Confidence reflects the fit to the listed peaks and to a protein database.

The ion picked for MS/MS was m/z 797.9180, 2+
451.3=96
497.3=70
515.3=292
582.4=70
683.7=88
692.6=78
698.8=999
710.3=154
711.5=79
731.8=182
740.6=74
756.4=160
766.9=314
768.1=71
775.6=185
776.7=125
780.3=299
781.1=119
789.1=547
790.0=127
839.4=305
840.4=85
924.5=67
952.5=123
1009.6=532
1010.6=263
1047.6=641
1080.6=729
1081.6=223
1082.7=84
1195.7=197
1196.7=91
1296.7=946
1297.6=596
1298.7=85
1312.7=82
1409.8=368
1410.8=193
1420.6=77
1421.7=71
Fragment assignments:
y3+ +YIR	451.3
y4+ +M	582.4
y5+ +Q	710.3
y6+ +E	839.4
y7+ +I	952.5
y8+ +G	1009.6
y9+ +A	1080.6
y10+ +D	1195.7
y11+ +T	1296.7
y12+ +I	1409.8
b4+	515.3
b7+ +AGI	756.4
b12+	1420.6
b4-H2O+	497.3
precursor-H2O++	789.1
y5+ iso1	711.5
y6+ iso1	840.4
y8+ iso1	1010.6
y9+ iso1	1081.6
y10+ iso1	1196.7
y11+ iso1	1297.6
y12+ iso1	1410.8
b12+ iso1	1421.7
Possible identities:
#1 [Carbamidomethyl]-KITDAGIEQMYIR [moderate]
#2 K[Carbamidomethyl]ITDAGIEQMYIR [very weak]
The site of the modification is ambiguous.

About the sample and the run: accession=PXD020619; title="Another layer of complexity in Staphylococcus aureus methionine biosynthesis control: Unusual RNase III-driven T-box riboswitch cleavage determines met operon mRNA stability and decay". The sample comes from Staphylococcus aureus subsp. aureus str. Newman. Conditions of this sample: strain: Newman; material: cells; medium: chemically defined medium without methionine; treatment: methionine addition after methionine deprivation; dose: 10 mM methionine; time: 60 min after methionine addition; method: Orbitrap Elite, label-free. Proteolysis: trypsin. Fragmentation = CID. Fragment m/z values are accurate only to about 0.5.